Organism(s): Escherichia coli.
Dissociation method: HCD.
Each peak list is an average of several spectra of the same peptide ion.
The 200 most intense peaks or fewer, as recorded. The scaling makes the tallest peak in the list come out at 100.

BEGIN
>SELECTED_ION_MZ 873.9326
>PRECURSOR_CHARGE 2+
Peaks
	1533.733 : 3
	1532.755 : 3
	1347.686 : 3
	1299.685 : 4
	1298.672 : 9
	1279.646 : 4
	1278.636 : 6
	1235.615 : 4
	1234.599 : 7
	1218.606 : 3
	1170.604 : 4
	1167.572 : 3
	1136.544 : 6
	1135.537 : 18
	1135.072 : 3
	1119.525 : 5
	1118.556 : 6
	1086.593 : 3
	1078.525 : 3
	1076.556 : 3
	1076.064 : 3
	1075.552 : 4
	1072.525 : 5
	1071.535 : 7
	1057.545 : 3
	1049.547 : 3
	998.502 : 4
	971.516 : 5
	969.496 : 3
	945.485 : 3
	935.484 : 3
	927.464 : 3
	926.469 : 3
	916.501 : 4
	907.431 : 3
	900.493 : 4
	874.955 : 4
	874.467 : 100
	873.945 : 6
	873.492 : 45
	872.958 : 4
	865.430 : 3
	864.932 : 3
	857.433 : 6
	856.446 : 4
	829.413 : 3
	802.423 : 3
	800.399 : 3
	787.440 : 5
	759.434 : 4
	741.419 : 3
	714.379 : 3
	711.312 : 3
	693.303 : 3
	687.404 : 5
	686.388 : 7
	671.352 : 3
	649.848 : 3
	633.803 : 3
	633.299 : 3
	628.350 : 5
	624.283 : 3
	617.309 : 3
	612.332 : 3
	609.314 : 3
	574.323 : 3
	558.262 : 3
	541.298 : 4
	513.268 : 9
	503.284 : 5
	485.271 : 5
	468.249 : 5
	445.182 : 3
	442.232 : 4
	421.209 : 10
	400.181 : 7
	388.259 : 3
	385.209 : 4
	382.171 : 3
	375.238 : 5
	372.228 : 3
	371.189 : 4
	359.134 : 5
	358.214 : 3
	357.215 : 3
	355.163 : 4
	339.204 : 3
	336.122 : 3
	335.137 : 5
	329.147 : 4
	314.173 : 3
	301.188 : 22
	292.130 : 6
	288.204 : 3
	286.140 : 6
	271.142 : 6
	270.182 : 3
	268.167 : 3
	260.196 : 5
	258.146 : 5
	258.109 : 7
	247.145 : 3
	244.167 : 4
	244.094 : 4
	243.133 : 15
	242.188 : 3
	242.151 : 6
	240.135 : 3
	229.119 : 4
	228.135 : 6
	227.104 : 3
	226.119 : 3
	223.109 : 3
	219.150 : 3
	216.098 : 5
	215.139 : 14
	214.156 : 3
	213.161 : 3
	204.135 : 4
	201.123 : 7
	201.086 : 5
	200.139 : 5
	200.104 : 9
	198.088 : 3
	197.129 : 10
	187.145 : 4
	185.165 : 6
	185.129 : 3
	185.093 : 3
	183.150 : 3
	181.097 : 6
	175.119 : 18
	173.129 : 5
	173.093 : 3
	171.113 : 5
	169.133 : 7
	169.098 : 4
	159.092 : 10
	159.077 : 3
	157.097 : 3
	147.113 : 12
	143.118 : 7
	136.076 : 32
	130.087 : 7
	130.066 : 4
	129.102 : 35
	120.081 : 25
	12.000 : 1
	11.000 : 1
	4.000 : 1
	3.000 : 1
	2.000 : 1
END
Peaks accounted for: y1-H2O+ 129.102, y1-NH3+ 130.087, y1+ 147.113, b3+ 200.104, y2-H2O+ 242.188, y2+ 260.196, b4+ 271.142, b5-H2O+ 382.171, y3+ 388.259, b5+ 400.181, y4-H2O+ 485.271, y4+ 503.284, b6+ 513.268, y5+ 574.323, y6+ 687.404, y7+ 802.423, y16-H2O++ 829.413, prec-H2O++ 864.932, prec-H2O++ isotope 865.430, prec++ 873.945, y10+ 1119.525, y11+ 1234.599, y11+ isotope 1235.615, y12+ 1347.686
Best match: AAGAELV(+15.99)GMEDLADQIK, probability 98%
Modifications: oxidation on V7 | Theoretical neutral mass: 1745.8506 Da | Intensity explained: 17% | Cleavages seen: 12 of 16 | From protein: Large ribosomal subunit protein uL1 (rplA, P0A7L0) | Position in protein: 89-105 | Taxon: Escherichia coli | Residues whose order the peaks leave open: A1-G3, G8-E10